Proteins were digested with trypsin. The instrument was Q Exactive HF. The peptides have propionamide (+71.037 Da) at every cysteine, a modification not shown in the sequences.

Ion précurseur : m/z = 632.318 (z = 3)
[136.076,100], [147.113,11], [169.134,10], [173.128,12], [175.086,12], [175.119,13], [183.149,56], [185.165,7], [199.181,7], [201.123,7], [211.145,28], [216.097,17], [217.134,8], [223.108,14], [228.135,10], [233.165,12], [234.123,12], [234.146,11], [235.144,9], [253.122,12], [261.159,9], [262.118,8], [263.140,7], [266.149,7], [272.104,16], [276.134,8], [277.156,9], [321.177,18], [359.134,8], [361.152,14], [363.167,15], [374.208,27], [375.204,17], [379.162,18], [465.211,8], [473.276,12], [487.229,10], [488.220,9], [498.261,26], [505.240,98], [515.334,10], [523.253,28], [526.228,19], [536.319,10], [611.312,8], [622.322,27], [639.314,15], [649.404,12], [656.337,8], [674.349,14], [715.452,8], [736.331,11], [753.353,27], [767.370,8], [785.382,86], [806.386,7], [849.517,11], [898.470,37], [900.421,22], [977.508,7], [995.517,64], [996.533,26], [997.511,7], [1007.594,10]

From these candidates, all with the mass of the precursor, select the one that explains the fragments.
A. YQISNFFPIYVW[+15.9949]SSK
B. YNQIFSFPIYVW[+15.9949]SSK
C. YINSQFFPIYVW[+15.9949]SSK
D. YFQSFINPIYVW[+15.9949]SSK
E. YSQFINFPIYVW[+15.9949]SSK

YSQFINFPIYVW[+15.9949]SSK, labeled E. Matched b and y ion counts: 11 for A, 11 for B, 12 for C, 11 for D and 14 for E.

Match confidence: strong, 90%
Peak annotations: [(147.113, "y1"), (234.146, "y2"), (321.177, "y3"), (523.253, "y4"), (622.322, "y5"), (785.382, "y6"), (898.470, "y7"), (995.517, "y8"), (498.261, "y8++"), (379.162, "b3"), (526.228, "b4"), (639.314, "b5"), (753.353, "b6"), (900.421, "b7"), (505.240, "y4-H2O"), (253.122, "y4-H2O++"), (767.370, "y6-H2O"), (977.508, "y8-H2O"), (361.152, "b3-H2O"), (736.331, "b6-NH3"), (223.108, "a2"), (183.149, "internal PI-CO"), (211.145, "internal PI"), (216.097, "internal SQ"), (228.135, "internal IN"), (233.165, "internal FI-CO"), (234.123, "internal NF-CO"), (235.144, "internal YV-CO"), (261.159, "internal FI"), (262.118, "internal NF"), (263.140, "internal YV"), (276.134, "internal QF"), (277.156, "internal IY"), (363.167, "internal SQF"), (374.208, "internal PIY"), (375.204, "internal FIN"), (465.211, "internal YVW[+15.9949]"), (473.276, "internal PIYV"), (136.076, "immonium Y")]